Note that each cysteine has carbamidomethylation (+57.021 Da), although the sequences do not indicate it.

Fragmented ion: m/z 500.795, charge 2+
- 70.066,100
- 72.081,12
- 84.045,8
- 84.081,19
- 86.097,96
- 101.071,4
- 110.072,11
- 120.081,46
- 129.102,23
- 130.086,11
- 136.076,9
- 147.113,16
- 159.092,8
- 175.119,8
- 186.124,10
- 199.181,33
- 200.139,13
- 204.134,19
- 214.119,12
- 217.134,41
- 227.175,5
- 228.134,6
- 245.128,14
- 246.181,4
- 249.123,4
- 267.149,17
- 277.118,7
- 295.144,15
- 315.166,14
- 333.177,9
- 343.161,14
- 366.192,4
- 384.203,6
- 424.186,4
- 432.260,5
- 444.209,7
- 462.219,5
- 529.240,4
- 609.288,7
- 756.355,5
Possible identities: {"LINVEWVK": "98%"}
Modifications: none
Chemical formula: C48H77N11O12
Monoisotopic mass: 999.5753 Da
Share of listed intensity explained: 39%
Neutral mass: 999.575 Da
Order taken from the database: N3-E5
Peaks accounted for:
- 70.066,100 = ?
- 72.081,12 = V immonium
- 84.045,8 = E-H2O immonium
- 84.081,19 = K-NH3 immonium
- 86.097,96 = L/I immonium
- 101.071,4 = ?
- 110.072,11 = ?
- 120.081,46 = ?
- 129.102,23 = y(1)-H2O
- 130.086,11 = y(1)-NH3
- 136.076,9 = ?
- 147.113,16 = y(1)
- 159.092,8 = W immonium
- 175.119,8 = ?
- 186.124,10 = ?
- 199.181,33 = a(2)
- 200.139,13 = ?
- 204.134,19 = ?
- 214.119,12 = ?
- 217.134,41 = ?
- 227.175,5 = b(2)
- 228.134,6 = ?
- 245.128,14 = ?
- 246.181,4 = y(2)
- 249.123,4 = ?
- 267.149,17 = ?
- 277.118,7 = ?
- 295.144,15 = ?
- 315.166,14 = ?
- 333.177,9 = ?
- 343.161,14 = int(NVE)
- 366.192,4 = ?
- 384.203,6 = ?
- 424.186,4 = ?
- 432.260,5 = y(3)
- 444.209,7 = ?
- 462.219,5 = ?
- 529.240,4 = int(NVEW)
- 609.288,7 = ?
- 756.355,5 = ?

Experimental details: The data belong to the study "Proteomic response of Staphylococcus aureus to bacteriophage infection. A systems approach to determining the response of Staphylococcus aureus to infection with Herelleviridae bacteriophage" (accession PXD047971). Sample organism: Staphylococcus aureus. Conditions of this sample: strain: SA191REV (sequence type 239); material: cells; medium: LB. Peptides were generated by digestion with trypsin. Acquisition was done on Q Exactive HF.